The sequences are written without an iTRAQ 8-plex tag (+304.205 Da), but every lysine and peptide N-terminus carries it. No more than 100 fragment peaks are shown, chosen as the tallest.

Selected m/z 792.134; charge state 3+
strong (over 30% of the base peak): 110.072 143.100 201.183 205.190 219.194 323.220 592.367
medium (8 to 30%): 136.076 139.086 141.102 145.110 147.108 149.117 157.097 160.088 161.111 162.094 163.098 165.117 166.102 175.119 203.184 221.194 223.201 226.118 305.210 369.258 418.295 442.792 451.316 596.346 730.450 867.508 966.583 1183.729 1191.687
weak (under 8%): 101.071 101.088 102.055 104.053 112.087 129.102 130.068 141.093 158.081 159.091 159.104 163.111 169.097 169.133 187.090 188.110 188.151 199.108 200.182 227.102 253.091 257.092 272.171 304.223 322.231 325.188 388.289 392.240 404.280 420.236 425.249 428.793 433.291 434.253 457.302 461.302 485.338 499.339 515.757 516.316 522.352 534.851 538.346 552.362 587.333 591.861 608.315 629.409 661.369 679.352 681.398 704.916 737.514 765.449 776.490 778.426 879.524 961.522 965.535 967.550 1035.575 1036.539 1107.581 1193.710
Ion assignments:
* 175.119 = y1 +R
* 516.316 = y4 +LVE
* 629.409 = y5 +I
* 730.450 = y6 +T
* 867.508 = y7 +H
* 434.253 = y7²⁺
* 966.583 = y8 +V
* 1191.687 = y10 +PQ
* 596.346 = y10²⁺
* 737.514 = b1 +K
* 369.258 = b1²⁺
* 442.792 = b2²⁺ +F
* 499.339 = b3²⁺ +L
* 534.851 = b4²⁺ +A
* 1183.729 = b5 +D
* 592.367 = b5²⁺
* 704.916 = b7²⁺ +PQ
* 425.249 = y7-H2O²⁺
* 587.333 = y10-H2O²⁺
* 325.188 = int PQV
* 101.071 = imm Q
* 102.055 = imm E
* 110.072 = imm H
* 112.087 = imm R-NH3
Suggested sequence: KFLADPQVHTILVER
Est. probability: 90%
Modifications: only the fixed ones; Calculated mass: 2373.3994 Da; Explained intensity: 24%; Backbone bonds with an ion: 11 of 14; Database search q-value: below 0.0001; Species: Acanthochromis polyacanthus; Neutral mass: 2373.380 Da

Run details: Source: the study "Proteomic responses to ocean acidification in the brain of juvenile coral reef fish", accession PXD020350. Taxon: Acanthochromis polyacanthus. Conditions of this sample: material: whole brain; time: juvenile, 5 weeks old; extract: protein, tryptic peptides, SCX fractionated; mixed channels: control and elevated CO2 (short-term, long-term, inter-generational) for sensitive and tolerant parental phenotypes. Protein digestion was performed with trypsin. Measured on Q Exactive HF.